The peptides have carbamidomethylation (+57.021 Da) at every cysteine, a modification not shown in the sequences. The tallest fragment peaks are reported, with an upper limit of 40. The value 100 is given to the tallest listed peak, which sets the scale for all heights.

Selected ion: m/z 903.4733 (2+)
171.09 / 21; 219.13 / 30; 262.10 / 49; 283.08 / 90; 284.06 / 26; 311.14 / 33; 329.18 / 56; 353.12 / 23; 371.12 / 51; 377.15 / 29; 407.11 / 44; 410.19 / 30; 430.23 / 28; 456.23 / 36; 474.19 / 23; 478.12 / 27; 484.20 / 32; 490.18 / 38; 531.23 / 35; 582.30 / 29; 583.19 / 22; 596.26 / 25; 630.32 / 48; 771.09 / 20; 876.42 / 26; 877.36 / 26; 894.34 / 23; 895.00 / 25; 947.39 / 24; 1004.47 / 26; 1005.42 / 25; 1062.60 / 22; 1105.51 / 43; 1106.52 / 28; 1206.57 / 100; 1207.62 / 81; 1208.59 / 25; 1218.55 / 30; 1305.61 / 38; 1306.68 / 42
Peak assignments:
1206.57 → y11
1207.62 → y11 iso1
329.18 → y3
371.12 → b4-NH3
630.32 → y6
1105.51 → y10
1305.61 → y12
531.23 → y5
311.14 → y3-H2O
484.20 → b5-NH3
582.30 → b6-H2O
1106.52 → y10 iso1
430.23 → y4
876.42 → y8
1004.47 → y9
894.34 → prec-H2O^2
Sequences that fit:
1. QSN[Deamidated]GLVTTQFVVTTPGR, firm
Modifications: deamidation on N3
Molecular formula: C78H128N22O27
Bond coverage: 9 of 16
Species: Trichodesmium erythraeum
Neutral mass: 1804.932 Da

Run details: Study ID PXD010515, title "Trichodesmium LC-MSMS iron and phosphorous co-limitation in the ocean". The sample was sourced from Trichodesmium erythraeum IMS101. The sample: strain: IMS101. Cleaved with trypsin. The mass spectrometer was Orbitrap Fusion. Fragment masses are of low resolution, good to about 0.5 m/z.